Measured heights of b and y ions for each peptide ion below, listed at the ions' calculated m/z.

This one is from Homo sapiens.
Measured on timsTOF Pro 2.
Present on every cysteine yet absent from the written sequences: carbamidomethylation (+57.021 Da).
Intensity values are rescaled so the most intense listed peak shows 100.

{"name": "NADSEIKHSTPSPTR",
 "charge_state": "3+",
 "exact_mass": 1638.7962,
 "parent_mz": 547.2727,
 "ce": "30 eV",
 "ions": [[1010.538,75,"y9"],[882.443,48,"y8"],[763.384,100,"y14^2+"],[758.368,31,"b7"],[745.384,31,"y7"],[626.836,95,"y11^2+"],[557.304,81,"y5"],[460.251,86,"y4"],[373.219,18,"y3"]]}

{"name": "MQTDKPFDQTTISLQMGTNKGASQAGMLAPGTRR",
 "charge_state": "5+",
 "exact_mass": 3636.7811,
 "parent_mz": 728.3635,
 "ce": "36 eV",
 "ions": [[1395.703,45,"y27^2+"],[1338.189,22,"y26^2+"],[1293.578,11,"b11"],[1173.112,70,"y23^2+"],[1116.570,58,"y22^2+"],[1091.483,21,"b9"],[1073.054,24,"y21^2+"],[1016.512,57,"y20^2+"],[958.525,36,"y9"],[952.483,74,"y19^2+"],[886.963,100,"y18^2+"],[858.452,12,"y17^2+"],[807.928,64,"y16^2+"],[770.463,35,"y7"],[750.907,24,"y15^2+"],[747.351,50,"b13^2+"],[686.859,50,"y14^2+"],[658.349,64,"y13^2+"],[657.379,10,"y6"],[647.293,27,"b11^2+"],[622.830,31,"y12^2+"],[596.769,37,"b10^2+"],[586.342,40,"y5"],[579.314,55,"y11^2+"],[546.245,32,"b9^2+"],[515.285,82,"y10^2+"],[479.766,59,"y9^2+"],[476.181,77,"b4"],[451.255,74,"y8^2+"],[361.154,25,"b3"],[329.193,51,"y6^2+"],[293.675,46,"y5^2+"],[260.106,29,"b2"]]}

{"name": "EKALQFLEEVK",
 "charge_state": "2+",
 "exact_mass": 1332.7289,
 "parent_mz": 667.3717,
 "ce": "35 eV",
 "ions": [[1204.694,54,"y10"],[1076.599,63,"y9"],[1005.562,76,"y8"],[892.477,100,"y7"],[830.477,15,"b7"],[764.419,65,"y6"],[717.393,70,"b6"],[617.350,56,"y5"],[570.325,44,"b5"],[504.266,81,"y4"],[442.266,35,"b4"],[375.224,13,"y3"],[329.182,29,"b3"],[258.145,29,"b2"]]}

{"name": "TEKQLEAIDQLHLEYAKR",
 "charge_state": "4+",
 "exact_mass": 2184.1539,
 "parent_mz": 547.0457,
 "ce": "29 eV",
 "ions": [[1272.670,21,"y10"],[916.500,22,"y7"],[849.962,34,"y14^2+"],[793.420,20,"y13^2+"],[779.441,10,"y6"],[729.378,8,"b6"],[693.380,66,"y11^2+"],[666.357,52,"y5"],[636.838,37,"y10^2+"],[600.335,11,"b5"],[579.325,37,"y9^2+"],[537.314,20,"y4"],[515.296,42,"y8^2+"],[487.251,100,"b4"],[458.754,23,"y7^2+"],[390.224,34,"y6^2+"],[359.193,38,"b3"]]}

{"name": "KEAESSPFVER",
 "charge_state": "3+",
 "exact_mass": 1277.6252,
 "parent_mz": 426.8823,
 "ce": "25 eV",
 "ions": [[876.410,25,"b8"],[821.415,13,"y7"],[734.383,18,"y6"],[729.341,19,"b7"],[647.351,85,"y5"],[632.289,50,"b6"],[550.298,100,"y4"],[545.257,16,"b5"],[458.225,36,"b4"],[403.230,62,"y3"],[367.695,10,"y6^2+"],[329.182,25,"b3"],[324.179,43,"y5^2+"],[304.162,27,"y2"]]}